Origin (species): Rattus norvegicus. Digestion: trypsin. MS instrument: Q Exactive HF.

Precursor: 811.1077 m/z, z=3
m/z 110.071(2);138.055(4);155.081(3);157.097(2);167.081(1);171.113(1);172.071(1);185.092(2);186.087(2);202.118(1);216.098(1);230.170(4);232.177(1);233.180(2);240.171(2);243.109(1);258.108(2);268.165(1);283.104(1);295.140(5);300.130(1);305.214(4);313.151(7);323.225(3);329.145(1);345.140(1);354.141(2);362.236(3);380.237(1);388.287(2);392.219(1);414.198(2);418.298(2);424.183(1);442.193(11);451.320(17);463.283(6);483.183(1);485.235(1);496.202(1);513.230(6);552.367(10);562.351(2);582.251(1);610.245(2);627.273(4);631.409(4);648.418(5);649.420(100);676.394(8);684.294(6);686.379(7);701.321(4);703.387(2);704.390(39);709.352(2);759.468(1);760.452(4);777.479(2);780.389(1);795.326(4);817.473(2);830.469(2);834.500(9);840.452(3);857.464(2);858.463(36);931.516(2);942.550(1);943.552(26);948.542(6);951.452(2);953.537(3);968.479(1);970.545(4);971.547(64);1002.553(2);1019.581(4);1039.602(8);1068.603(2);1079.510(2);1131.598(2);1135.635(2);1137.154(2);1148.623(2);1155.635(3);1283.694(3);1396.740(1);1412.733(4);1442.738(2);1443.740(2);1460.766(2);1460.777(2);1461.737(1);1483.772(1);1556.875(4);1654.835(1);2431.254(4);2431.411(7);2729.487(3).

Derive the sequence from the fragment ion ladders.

Precursor m/z 811.1077, charge 3+, neutral mass 2430.301 Da.

The y series goes from the C-terminus, and its starting value is water plus a proton (19.018):
y1 451.320: +432.302 = K(+304.21)
y2 552.367: +101.047 = T
y3 649.420: +97.053 = P
y4 777.479: +128.059 = Q
y5 834.500: +57.021 = G
y6 948.542: +114.042 = N
y7 1019.581: +71.039 = A
y8 1148.623: +129.042 = E
y ion 1460.766: +312.143 = an unassigned stretch
MH+ minus the last y ion: 970.54 = an unassigned stretch

With a proton (1.007) as the starting point, the b ladder from the N-terminus reads:
b1 362.236: +361.229 = G with the terminal +304.21
b2 463.283: +101.047 = T
b ion 704.390: +241.107 = an unassigned stretch
b ion 858.463: +154.073 = a gap (could be G + P, in either order)
b ion 971.547: +113.084 = L/I
b ion 1068.603: +97.056 = P
b ion 1155.635: +87.032 = S
b ion 1283.694: +128.059 = Q
b ion 1412.733: +129.039 = E
b ion 1483.772: +71.039 = A
b ion 1654.835: +171.063 = a gap (could be G + N, in either order)

Result: [+304.2071]-GT<gap 241.107><gap 154.073>LPSQEANGQPTK[+304.2071], incomplete where a mass is shown. L stands for leucine or isoleucine, which have the same mass.

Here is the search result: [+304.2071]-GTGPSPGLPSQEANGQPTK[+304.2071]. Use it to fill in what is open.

GPS accounts for the 241.107 gap (calc. 241.106).
PG accounts for the 154.073 gap (calc. 154.074).
Peptide mass: 2430.300 Da (calculated).

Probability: 99%
Matched peaks: y1 451.320, y2 552.367, y3 649.420, y4 777.479, y5 834.500, y6 948.542, y7 1019.581, y8 1148.623, y11 1460.766, b1 362.236, b2 463.283, b5 704.390, b7 858.463, b8 971.547, b9 1068.603, b10 1155.635, b11 1283.694, b12 1412.733, b13 1483.772, b15 1654.835, y3-H2O 631.409, y4-H2O 759.468, y4-NH3 760.452, y4-H2O++ 380.237, y5-NH3 817.473, y6-NH3 931.516, y7-NH3 1002.553, y8-NH3 1131.598, y11-NH3 1443.740, b5-H2O 686.379, b7-H2O 840.452, b8-H2O 953.537, a5 676.394, a7 830.469, a8 943.552, internal-GP 155.081, internal-PS-CO 157.097, internal-PS-H2O 167.081, internal-GL 171.113, internal-NG 172.071, internal-PS 185.092, internal-AN 186.087, internal-SQ 216.098, internal-ANG 243.109, internal-QE 258.108, internal-PGL 268.165, internal-PSQ-H2O 295.140, internal-NGQ 300.130, internal-PSQ 313.151, internal-QEA 329.145, internal-SQE 345.140, internal-PSQE 442.193, internal-PSQEA 513.230, internal-PSQEAN 627.273, whole tag 305.214